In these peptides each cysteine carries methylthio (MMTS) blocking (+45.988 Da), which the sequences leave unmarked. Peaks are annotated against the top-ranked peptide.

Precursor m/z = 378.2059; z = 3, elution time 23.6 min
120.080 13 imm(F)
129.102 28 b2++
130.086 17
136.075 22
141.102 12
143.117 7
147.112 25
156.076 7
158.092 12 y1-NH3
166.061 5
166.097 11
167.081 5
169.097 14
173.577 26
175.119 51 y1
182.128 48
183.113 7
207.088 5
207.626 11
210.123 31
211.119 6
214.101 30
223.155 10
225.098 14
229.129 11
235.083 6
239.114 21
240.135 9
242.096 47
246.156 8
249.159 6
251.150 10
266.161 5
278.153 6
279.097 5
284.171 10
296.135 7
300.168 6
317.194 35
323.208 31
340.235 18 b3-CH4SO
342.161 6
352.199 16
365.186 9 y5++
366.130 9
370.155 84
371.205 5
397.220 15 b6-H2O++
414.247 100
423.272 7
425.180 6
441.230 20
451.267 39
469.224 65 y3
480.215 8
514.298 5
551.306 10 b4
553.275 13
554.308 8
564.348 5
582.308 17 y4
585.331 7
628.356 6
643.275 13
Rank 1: KKM[Oxidation]FIFM[Oxidation]R
Confidence in the match: firm
Other contenders: none found
Formula: C52H85N13O11S2
Theoretical neutral mass: 1131.5933 Da
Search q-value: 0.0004
Measured neutral mass: 1131.596 Da

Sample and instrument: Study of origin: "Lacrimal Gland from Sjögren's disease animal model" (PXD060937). The specimen is from Mus musculus. Conditions of this sample: material: lacrimal gland; strain: NOR/LtJ (NOD-derived); health: Sjögren's disease model (dry eye); time: 38 weeks of age; extract: urea lysate, S-Trap tryptic digest. Enzyme: trypsin. Precursors were fragmented using HCD; instrument: Orbitrap Fusion ETD.